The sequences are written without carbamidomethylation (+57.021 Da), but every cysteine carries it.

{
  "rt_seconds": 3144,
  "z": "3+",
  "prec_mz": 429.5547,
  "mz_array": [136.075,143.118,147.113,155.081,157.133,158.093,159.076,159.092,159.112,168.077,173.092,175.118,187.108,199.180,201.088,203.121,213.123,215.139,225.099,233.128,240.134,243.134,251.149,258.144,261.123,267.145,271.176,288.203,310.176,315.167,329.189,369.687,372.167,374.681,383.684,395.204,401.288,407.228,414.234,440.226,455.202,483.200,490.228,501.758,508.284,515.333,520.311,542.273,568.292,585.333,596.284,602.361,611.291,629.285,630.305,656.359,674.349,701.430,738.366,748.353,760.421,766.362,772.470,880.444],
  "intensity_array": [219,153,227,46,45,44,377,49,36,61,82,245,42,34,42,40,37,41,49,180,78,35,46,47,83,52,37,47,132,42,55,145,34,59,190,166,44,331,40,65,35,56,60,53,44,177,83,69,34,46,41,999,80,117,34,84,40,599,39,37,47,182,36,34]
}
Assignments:
147.113,y1
310.176,y2
407.228,y3
520.311,y4
329.189,y5 2+
501.758,y8-NH3 2+
240.134,a3
136.075,Y immonium
Potential peptides:
* (pyro)-QGVQFSHIPYK [confident, 98%]
Chemical formula: C61H87N15O16 | Precursor mass error: -2.5 ppm | Matched intensity: 17% | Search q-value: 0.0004 | Protein's organism: Cupriavidus metallidurans
Apparently also in the isolation window: SAVSNLLR (2+), giving b2 159.076, y1 175.118, b3 258.144, y2 288.203, y3 401.288, y4 515.333, y5 602.361, y6 701.430, y7 772.470

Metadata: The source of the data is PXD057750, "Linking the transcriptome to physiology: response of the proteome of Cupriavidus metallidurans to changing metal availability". Biological source: Cupriavidus metallidurans CH34. Ultrasonication, ultracentrifugation into soluble and membrane fractions, SP3 digestion with trypsin/Lys-C, C18 cleanup; 180 min nanoLC gradient, Orbitrap Exploris 480 with FAIMS, label-free. Recorded for this sample: medium: Tris-buffered mineral salt medium with sodium gluconate. The enzyme used for digestion was trypsin. Instrument = Orbitrap Exploris 480; fragmentation = HCD.